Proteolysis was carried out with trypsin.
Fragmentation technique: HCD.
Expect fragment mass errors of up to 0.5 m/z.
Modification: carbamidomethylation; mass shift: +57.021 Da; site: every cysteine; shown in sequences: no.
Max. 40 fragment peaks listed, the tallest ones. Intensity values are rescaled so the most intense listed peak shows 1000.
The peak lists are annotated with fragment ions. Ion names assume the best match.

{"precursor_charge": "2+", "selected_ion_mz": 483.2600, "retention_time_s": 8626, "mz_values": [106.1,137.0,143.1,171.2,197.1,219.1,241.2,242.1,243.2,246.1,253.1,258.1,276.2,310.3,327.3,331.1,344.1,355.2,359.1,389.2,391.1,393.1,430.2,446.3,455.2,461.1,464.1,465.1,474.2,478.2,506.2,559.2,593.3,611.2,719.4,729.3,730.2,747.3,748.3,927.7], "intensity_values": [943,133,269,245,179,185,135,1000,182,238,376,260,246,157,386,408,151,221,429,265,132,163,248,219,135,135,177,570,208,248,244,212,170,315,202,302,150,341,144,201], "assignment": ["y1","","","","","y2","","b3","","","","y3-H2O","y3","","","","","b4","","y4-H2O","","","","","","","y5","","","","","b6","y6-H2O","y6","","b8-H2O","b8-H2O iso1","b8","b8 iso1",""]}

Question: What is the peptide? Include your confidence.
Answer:
* AGLLFGMGLS	0.99

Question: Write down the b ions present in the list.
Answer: b3, b4, b6 and b8.

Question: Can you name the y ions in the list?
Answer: y1, y2, y3, y5 and y6.

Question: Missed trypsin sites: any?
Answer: The peptide contains none.

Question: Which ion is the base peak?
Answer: That peak, m/z 242.1, is b3: the first 3 residues (AGL), charge 1+.